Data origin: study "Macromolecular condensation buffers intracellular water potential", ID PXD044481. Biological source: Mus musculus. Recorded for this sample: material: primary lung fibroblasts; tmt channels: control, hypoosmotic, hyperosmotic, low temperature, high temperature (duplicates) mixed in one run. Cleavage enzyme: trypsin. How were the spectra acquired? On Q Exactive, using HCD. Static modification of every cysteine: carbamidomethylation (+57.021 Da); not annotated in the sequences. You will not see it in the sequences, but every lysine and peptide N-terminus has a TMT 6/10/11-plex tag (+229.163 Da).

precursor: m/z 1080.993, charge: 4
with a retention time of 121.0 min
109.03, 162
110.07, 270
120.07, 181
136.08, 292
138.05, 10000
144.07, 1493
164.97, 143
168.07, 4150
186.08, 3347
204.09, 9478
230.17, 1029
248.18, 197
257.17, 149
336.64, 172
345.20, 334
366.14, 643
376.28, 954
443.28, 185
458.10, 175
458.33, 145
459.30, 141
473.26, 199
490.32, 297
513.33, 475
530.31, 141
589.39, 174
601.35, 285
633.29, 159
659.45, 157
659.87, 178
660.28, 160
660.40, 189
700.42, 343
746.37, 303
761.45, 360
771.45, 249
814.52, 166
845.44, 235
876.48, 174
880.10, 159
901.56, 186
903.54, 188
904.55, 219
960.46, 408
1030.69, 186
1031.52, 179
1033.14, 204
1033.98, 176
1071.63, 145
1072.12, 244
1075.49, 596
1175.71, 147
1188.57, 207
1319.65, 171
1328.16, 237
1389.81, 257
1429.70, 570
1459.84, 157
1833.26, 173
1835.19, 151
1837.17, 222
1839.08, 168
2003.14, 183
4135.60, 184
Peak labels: oxonium HexNAc fragment = 138.05, oxonium HexNAc = 204.09, oxonium HexNAc-2H2O = 168.07, oxonium HexNAc-H2O = 186.08, oxonium HexNAc fragment = 144.07, intact tag = 230.17, y1+ = 376.28, oxonium HexHexNAc = 366.14, b7+ = 1075.49, Y1++ = 1429.70, y2+ = 513.33, b6+ = 960.46, y4+ = 761.45, b1+ = 345.20, b4+ = 746.37, Y immonium = 136.08, H immonium = 110.07, Y0++ = 1328.16, b5+ = 845.44, b8+ = 1188.57, b2+ = 473.26, y3+ = 660.40, y5+ = 876.48, b3+ = 633.29, y2++ = 257.17
Best hit: DQCIVDDITYNVN[Glycan:HexNAc5Hex4]DTFHK as its M+2 isotope
Confidence: good, 90%
Modifications: an N-glycan of composition HexNAc5Hex4 on N13 | Molecular formula: C174[13C]8H286N32[15N]2O83S | Theoretical neutral mass: 4317.9134 Da | Intensity explained: 83% | Bonds covered: 13 of 17 | Order taken from the database: T9-N13